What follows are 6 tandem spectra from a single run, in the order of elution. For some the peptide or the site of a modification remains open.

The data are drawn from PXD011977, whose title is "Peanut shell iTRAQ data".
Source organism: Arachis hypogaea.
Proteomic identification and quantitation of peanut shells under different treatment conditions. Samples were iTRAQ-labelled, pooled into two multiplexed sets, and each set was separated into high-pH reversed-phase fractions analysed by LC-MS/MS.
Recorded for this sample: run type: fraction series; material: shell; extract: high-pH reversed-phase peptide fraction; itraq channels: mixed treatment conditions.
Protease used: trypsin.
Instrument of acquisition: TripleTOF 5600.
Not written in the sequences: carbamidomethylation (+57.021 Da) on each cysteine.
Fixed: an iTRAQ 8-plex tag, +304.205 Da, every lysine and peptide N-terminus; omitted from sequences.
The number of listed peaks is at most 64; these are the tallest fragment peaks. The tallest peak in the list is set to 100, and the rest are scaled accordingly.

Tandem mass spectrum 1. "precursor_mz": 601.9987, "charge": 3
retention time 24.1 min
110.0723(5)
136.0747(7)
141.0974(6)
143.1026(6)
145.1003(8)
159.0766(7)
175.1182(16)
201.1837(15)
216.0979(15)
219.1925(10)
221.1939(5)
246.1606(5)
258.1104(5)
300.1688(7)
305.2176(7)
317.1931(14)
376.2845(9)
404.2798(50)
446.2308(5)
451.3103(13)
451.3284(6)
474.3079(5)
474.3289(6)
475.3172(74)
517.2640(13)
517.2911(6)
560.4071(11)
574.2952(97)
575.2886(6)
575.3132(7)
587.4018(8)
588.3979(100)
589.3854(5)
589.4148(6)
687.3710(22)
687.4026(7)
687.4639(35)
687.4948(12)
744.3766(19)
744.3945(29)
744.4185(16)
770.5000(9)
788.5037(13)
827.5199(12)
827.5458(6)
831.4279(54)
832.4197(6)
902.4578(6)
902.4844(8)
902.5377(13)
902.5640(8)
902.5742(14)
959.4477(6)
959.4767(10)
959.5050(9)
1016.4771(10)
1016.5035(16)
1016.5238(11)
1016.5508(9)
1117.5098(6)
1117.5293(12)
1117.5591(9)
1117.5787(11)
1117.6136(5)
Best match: VAIVTGGASGIGAEAAR
Confidence: very strong
Chemical formula: C70[13C]7H134N23[15N]O25 | Theoretical neutral mass: 1803.0157 Da | Cleavages seen: 16 of 16 | Precursor neutral mass: 1802.974 Da
Ions assigned: b3 at 588.3979, y6 at 574.2952, b2 at 475.3172, y9 at 831.4279, b1 at 404.2798, b4 at 687.4639, y8 at 744.3945, y7 at 687.3710, y12 at 1016.5035, y1 at 175.1182, internal TGG at 216.0979, y3 at 317.1931, y5 at 517.2640, b5 at 788.5037, b6-H2O at 827.5199, a3 at 560.4071, y11 at 959.4767, a1 at 376.2845, y13 at 1117.5591, b5-H2O at 770.5000, b7 at 902.5640, y3-NH3 at 300.1688, internal TG at 159.0766, y10 at 902.4578, y2 at 246.1606, y4 at 446.2308

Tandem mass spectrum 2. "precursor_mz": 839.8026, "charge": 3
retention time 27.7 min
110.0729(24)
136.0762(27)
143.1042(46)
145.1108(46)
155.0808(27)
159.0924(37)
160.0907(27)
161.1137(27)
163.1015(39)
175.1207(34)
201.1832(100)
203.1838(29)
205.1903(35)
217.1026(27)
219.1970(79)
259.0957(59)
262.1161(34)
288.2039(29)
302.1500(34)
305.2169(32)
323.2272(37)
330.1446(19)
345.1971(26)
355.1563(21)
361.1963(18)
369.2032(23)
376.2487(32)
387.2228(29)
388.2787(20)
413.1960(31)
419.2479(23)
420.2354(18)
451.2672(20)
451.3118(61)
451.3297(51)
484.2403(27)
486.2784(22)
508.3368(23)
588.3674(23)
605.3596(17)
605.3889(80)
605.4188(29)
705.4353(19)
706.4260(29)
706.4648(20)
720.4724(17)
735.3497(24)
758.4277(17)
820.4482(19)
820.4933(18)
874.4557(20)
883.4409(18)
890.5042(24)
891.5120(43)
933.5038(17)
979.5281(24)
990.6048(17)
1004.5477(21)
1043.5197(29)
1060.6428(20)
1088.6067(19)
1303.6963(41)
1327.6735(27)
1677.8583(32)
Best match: SITVNAVAPGFIASDM[+15.9949]TAK
Confidence: weak
Could also be: SLTVNAVAPGFIASDM[+15.9949]TAK, weak
Mass alone cannot separate the I and L versions.
Precursor neutral mass: 2516.386 Da
Ions assigned (top candidate): y3-H2O at 605.3889, y1 at 451.3118, y7 at 1043.5197, y4-CH4SO at 706.4260, y7-CH4SO at 979.5281, b4 at 705.4353

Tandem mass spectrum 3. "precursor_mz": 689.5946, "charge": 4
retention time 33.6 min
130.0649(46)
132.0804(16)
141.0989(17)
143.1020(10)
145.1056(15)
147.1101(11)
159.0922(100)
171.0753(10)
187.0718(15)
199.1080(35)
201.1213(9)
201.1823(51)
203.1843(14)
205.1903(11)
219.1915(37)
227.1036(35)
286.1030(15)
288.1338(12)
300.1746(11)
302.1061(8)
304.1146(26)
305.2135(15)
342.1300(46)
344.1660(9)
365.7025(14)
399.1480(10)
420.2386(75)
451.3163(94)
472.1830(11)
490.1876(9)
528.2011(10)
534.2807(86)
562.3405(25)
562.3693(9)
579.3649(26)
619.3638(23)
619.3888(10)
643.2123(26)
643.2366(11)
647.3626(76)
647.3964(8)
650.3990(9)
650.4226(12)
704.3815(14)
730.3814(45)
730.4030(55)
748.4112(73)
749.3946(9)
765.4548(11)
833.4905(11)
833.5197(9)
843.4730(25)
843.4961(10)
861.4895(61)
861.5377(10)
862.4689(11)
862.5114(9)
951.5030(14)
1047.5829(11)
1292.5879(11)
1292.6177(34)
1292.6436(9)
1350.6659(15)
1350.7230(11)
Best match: DNLTLWTSDIPEDGEDAQK
Confidence: strong
Could also be: DNLTLWTSDIPEDGADEQK, very weak
The fragments do not clearly separate these candidates.
Chemical formula: C105[13C]14H187N29[15N]2O43 | Theoretical neutral mass: 2754.3809 Da | Cleavages seen: 11 of 18 | Precursor neutral mass: 2754.349 Da
Ions assigned (top candidate): immonium W at 159.0922, y1 at 451.3163, b2 at 534.2807, b3 at 647.3626, b1 at 420.2386, b4 at 748.4112, b5 at 861.4895, b4-H2O at 730.4030, internal PED at 342.1300, internal PE-CO at 199.1080, internal PE at 227.1036, y9 at 1292.6177, internal TSD at 304.1146, y2-NH3 at 562.3405, a3 at 619.3638, internal GE at 187.0718, tag ion at 305.2135, b9 at 1350.6659, internal TSD-H2O at 286.1030, y6 at 951.5030, internal WT at 288.1338, y3 at 650.4226, b6 at 1047.5829, internal PEDG at 399.1480, b5-H2O at 843.4961, internal WTSD at 490.1876

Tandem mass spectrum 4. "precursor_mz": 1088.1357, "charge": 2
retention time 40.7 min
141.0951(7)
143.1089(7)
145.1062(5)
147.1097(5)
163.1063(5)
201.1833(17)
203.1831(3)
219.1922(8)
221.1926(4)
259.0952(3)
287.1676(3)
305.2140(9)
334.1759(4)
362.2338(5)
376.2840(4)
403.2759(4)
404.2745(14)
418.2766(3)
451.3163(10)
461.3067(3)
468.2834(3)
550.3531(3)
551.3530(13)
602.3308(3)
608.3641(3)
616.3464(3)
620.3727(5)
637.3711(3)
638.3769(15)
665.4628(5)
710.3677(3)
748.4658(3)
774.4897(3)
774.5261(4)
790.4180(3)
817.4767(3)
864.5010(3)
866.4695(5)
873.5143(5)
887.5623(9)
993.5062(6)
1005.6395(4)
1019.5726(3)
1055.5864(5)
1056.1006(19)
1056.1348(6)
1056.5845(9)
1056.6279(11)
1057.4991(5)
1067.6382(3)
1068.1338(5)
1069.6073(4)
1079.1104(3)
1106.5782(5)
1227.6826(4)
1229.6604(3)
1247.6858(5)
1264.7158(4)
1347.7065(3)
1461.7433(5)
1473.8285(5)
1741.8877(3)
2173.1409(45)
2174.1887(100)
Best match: VFSPEEISAM[+15.9949]VLTK
Confidence: very strong
Chemical formula: C84[13C]14H163N21[15N]2O29S | Theoretical neutral mass: 2174.2118 Da | Cleavages seen: 7 of 13 | Precursor neutral mass: 2174.257 Da
Ions assigned: p-CH4SO²⁺ at 1056.1006, b3 at 638.3769, b1 at 404.2745, b2 at 551.3530, y1 at 451.3163, b6 at 993.5062, b3-H2O at 620.3727, y3 at 665.4628, b7 at 1106.5782, y11-CH4SO at 1473.8285, a1 at 376.2840, y7 at 1069.6073, p-H2O²⁺ at 1079.1104, b10-CH4SO at 1347.7065

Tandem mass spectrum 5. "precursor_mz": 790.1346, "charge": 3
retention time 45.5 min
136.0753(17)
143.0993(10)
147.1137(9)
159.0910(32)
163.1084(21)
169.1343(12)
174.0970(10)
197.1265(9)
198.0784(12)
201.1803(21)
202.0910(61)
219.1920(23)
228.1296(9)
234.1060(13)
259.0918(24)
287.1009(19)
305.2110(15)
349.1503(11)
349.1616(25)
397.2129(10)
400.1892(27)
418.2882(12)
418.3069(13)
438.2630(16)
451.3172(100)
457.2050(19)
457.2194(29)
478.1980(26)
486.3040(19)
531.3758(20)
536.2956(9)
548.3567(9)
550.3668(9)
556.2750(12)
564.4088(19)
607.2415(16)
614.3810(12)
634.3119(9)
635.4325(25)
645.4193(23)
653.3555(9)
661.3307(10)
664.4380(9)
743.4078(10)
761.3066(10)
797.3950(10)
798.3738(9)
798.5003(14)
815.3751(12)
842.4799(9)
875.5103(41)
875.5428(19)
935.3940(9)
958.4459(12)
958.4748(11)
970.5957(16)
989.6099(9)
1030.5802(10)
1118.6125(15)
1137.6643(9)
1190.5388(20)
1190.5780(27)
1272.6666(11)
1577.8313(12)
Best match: VAISLSNELPVVVEYK
Confidence: strong
Chemical formula: C95[13C]14H182N24[15N]2O31 | Theoretical neutral mass: 2367.3875 Da | Cleavages seen: 8 of 15 | Precursor neutral mass: 2367.382 Da
Ions assigned: y1 at 451.3172, b6 at 875.5428, immonium Y at 136.0753, tag ion at 305.2110, b8 at 1118.6125, y2 at 614.3810, y3 at 743.4078, y7 at 1137.6643, b7 at 989.6099, y4 at 842.4799

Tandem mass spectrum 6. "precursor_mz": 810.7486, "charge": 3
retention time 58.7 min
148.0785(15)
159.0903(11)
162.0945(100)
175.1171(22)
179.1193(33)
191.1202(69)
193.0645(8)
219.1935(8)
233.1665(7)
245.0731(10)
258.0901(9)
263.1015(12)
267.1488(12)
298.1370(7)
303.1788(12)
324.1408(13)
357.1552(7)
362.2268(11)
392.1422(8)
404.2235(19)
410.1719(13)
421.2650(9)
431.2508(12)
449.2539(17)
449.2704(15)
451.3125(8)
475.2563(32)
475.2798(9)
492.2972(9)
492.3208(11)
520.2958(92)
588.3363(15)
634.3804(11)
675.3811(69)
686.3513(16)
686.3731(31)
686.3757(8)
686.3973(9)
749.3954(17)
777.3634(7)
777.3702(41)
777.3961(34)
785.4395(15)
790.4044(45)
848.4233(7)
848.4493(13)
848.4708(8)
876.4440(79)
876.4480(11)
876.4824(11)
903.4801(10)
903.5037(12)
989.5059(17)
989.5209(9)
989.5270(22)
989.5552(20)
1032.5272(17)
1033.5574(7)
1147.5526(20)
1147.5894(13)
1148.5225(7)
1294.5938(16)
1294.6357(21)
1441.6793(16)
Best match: GSAPCVLFFDELDSIATQR
Confidence: very strong
Chemical formula: C100[13C]7H168N27[15N]O34S | Theoretical neutral mass: 2429.2204 Da | Cleavages seen: 17 of 18 | Precursor neutral mass: 2429.224 Da
Ions assigned: b3 at 520.2958, y6 at 675.3811, y7 at 790.4044, b5 at 777.3961, y4 at 475.2563, y1 at 175.1171, b7 at 989.5270, y11 at 1294.6357, y10 at 1147.5526, y3 at 404.2235, y9 at 1032.5272, y12 at 1441.6793, y5 at 588.3363, b2 at 449.2704, internal FFD at 410.1719, b2-H2O at 431.2508, y2 at 303.1788, b1 at 362.2268, b6 at 876.4480, y8 at 903.4801, a2 at 421.2650, a3 at 492.2972, internal FDE at 392.1422, internal PCV at 357.1552